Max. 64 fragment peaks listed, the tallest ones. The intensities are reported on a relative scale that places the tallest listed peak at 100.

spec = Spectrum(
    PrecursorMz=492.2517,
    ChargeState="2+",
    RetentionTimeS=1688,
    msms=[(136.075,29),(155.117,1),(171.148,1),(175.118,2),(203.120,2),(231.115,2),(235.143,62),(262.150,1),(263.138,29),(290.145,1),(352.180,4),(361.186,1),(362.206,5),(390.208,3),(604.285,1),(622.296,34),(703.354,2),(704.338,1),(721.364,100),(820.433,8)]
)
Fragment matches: 175.118 y1 | 262.150 y2 | 390.208 y3 | 622.296 y5 | 721.364 y6 | 361.186 y6^2 | 820.433 y7 | 263.138 b2 | 362.206 b3 | 604.285 y5-H2O | 703.354 y6-H2O | 352.180 y6-H2O^2 | 704.338 b6-H2O | 235.143 a2 | 203.120 internal-VM-CO | 231.115 internal-VM | 136.075 immonium Y
Call: YVVMTQSR (confidence 99%)
Modified residues: none | Chemical formula: C42H70N12O13S | Error: -1.8 ppm | Bonds covered: 6 of 7 | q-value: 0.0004 | Residues the ladder does not order: M4-T5

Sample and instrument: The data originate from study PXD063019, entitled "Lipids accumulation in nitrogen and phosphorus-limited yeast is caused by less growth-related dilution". Species listed for the study: Yarrowia lipolytica and Rhodotorula toruloides. Recorded for this sample: strain: IFO0880; material: cells; method: label-free data-dependent acquisition, Orbitrap Fusion Lumos. Cleaved with trypsin. Fragmentation was carried out by HCD.